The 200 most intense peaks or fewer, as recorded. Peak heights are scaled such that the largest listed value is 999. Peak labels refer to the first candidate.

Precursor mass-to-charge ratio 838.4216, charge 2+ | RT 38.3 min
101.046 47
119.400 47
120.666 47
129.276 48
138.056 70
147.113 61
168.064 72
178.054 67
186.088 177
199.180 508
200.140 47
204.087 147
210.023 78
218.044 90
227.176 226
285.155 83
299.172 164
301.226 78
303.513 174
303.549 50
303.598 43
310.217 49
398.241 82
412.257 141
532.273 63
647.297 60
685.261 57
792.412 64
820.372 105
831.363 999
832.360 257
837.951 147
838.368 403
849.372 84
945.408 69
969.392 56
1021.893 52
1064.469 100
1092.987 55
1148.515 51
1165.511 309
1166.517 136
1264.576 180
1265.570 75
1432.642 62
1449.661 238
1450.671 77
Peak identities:
831.363: y7-H2O
199.180: a2
1165.511: y10
832.360: y7-H2O 13C
1449.661: y13
227.176: b2
1264.576: y11
186.088: int. GQ
299.172: int. IGQ
412.257: b4
1166.517: y10 13C
1064.469: y9
849.372: y7
285.155: int. GQV
398.241: int. IGQV
1450.671: y13 13C
1265.570: y11 13C
945.408: y8-H2O
532.273: y5
1432.642: y13-NH3
147.113: y1
647.297: y6
200.140: y2-H2O
Peptide: IIGQVTTNW(ox)DANEAK
Estimated confidence: 90%
Modifications: oxidation on W9 | Chemical formula: C72H114N20O26 | Precursor error: +4.4 ppm | Explained intensity: 67% | Bond coverage: 8 of 14 | Protein match: Sugar ABC transporter substrate-binding protein (chvE, A0ABT6TLF7) | Observed mass: 1674.829 Da | Residues whose order the peaks leave open: G3-Q4, T7-N8, A11-A14

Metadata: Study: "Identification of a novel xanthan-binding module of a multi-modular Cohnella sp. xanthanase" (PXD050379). Sampled organism(s): Cohnella sp. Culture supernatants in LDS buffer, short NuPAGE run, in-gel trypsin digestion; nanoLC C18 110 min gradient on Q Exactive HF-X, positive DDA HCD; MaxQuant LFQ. Experimental condition: strain: 56 VKM B-36720; genome: JAZDQE000000000; material: culture supernatant (secretome); extract: in-gel tryptic digest. Proteins were cut into peptides with trypsin. The peptide ions were fragmented by HCD.